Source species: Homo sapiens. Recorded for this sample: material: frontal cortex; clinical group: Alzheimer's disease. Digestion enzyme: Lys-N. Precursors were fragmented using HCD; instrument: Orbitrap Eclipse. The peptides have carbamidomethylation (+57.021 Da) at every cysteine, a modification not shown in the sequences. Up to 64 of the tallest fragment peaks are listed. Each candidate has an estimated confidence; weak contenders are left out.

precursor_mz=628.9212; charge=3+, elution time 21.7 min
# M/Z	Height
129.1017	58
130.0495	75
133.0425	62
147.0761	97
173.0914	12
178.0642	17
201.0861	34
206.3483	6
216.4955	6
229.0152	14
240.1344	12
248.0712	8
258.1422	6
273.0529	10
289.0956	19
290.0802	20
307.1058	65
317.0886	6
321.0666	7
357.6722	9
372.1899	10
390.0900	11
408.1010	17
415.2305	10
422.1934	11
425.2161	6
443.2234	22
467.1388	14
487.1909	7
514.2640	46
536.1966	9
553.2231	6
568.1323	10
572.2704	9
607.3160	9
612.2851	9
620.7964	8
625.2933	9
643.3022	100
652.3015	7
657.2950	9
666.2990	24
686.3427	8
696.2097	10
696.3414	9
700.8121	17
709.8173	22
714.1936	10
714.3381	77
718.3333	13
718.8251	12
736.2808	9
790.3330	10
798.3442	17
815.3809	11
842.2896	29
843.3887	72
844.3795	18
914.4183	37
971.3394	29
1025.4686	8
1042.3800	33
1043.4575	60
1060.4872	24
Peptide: KGGEAAEAEAEKCSCCQ, high
Elemental formula: C71H117N23O31S3
Theoretical neutral mass: 1883.7448 Da
Precursor error: -1.6 ppm
Intensity explained: 80%
Backbone bonds with an ion: 13 of 16
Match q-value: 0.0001
Taxon: Homo sapiens
Neutral mass: 1883.742 Da
Order taken from the database: K1-E4
Identified fragments:
y1-NH3 130.0495
imm. C(cam) 133.0425
y1 147.0761
internal EA-CO 173.0914
internal EA 201.0861
internal EK-H2O 240.1344
internal CS 248.0712
internal EK 258.1422
y2-H2O 289.0956
y2-NH3 290.0802
y2 307.1058
internal CC 321.0666
b8^2 357.6722
b4 372.1899
internal CSC-H2O 390.0900
internal CSC 408.1010
a5 415.2305
b9^2 422.1934
b5-H2O 425.2161
b5 443.2234
y3 467.1388
b6 514.2640
internal KCSC 536.1966
internal CSCC 568.1323
b7-H2O 625.2933
b7 643.3022
b13-H2O^2 657.2950
b13^2 666.2990
a8 686.3427
b8-H2O 696.3414
b14-H2O^2 700.8121
b14^2 709.8173
y5 714.1936
b8 714.3381
a9 815.3809
y6 842.2896
b9 843.3887
b10 914.4183
y7 971.3394
b11-H2O 1025.4686
y8 1042.3800
b11 1043.4575